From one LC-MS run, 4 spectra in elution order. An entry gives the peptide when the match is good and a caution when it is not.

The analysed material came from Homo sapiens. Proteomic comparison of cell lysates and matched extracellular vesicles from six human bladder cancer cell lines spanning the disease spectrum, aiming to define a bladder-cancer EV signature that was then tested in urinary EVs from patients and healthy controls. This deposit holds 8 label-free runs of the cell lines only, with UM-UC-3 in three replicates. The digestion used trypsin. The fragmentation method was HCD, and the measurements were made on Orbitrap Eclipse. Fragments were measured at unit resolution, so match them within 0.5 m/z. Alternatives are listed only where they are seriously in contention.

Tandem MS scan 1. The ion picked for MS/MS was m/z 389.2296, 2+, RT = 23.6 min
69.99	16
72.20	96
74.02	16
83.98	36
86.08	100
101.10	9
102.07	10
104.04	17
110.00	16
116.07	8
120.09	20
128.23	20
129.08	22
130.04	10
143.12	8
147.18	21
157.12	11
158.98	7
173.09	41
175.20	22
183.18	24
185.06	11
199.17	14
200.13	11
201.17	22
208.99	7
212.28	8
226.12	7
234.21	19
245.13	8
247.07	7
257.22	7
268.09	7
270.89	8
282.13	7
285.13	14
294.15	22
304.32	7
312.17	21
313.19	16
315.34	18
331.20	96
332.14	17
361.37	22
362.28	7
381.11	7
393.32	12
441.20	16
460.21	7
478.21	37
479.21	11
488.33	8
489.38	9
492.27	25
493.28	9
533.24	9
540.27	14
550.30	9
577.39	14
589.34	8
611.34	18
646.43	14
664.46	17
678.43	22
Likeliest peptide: VTVFPSK
Estimated probability: 98%
Precursor mass error: +1.8 ppm
Assigned peaks:
* 147.18 = y1
* 234.21 = y2
* 331.20 = y3
* 478.21 = y4
* 577.39 = y5
* 678.43 = y6
* 201.17 = b2
* 460.21 = y4-H2O
* 183.18 = b2-H2O
* 282.13 = b3-H2O
* 173.09 = a2
* 69.99 = imm P
* 120.09 = imm F
* 479.21 = y4 isotope

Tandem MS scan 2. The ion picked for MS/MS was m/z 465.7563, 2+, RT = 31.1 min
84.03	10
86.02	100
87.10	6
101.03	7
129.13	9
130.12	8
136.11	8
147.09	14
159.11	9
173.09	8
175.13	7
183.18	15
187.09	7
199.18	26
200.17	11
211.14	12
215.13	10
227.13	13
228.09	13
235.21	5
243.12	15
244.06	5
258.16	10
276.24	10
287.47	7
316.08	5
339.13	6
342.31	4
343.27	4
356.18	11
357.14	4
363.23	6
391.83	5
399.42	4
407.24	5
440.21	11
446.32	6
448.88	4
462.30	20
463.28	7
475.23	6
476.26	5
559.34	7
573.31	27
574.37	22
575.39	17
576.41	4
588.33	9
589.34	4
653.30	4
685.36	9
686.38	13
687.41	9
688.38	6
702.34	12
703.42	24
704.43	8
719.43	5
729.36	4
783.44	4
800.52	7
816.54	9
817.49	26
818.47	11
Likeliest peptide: LNQLWEK
Estimated probability: 95%
Precursor mass error: +1.1 ppm
Assigned peaks:
* 147.09 = y1
* 276.24 = y2
* 462.30 = y3
* 575.39 = y4
* 703.42 = y5
* 817.49 = y6
* 228.09 = b2
* 356.18 = b3
* 129.13 = y1-H2O
* 258.16 = y2-H2O
* 686.38 = y5-NH3
* 800.52 = y6-NH3
* 211.14 = b2-NH3
* 339.13 = b3-NH3
* 159.11 = imm W
* 463.28 = y3 isotope
* 576.41 = y4 isotope
* 704.43 = y5 isotope
* 818.47 = y6 isotope

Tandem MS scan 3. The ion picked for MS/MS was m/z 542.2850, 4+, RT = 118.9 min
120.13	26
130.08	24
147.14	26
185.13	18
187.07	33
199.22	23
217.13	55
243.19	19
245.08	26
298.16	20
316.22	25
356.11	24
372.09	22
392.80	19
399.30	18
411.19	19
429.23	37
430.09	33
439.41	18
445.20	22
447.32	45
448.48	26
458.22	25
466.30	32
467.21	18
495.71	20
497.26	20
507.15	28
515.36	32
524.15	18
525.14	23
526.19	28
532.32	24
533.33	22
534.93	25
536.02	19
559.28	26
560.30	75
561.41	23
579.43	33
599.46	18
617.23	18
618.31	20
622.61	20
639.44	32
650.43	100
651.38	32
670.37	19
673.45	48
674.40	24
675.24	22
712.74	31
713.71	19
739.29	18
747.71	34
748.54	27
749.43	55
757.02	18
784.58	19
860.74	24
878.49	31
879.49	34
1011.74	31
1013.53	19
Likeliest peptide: no peptide assigned

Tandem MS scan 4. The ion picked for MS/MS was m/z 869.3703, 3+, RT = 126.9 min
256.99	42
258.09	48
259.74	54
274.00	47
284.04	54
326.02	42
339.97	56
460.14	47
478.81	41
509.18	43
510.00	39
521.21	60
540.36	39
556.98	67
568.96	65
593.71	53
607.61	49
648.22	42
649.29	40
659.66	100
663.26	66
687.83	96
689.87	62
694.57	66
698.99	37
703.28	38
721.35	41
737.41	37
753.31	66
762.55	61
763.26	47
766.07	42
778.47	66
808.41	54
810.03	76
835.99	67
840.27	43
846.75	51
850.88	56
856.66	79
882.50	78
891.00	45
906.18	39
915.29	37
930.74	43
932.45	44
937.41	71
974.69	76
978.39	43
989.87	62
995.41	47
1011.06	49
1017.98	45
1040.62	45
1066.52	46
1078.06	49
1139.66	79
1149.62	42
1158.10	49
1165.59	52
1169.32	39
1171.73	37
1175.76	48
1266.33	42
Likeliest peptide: unassigned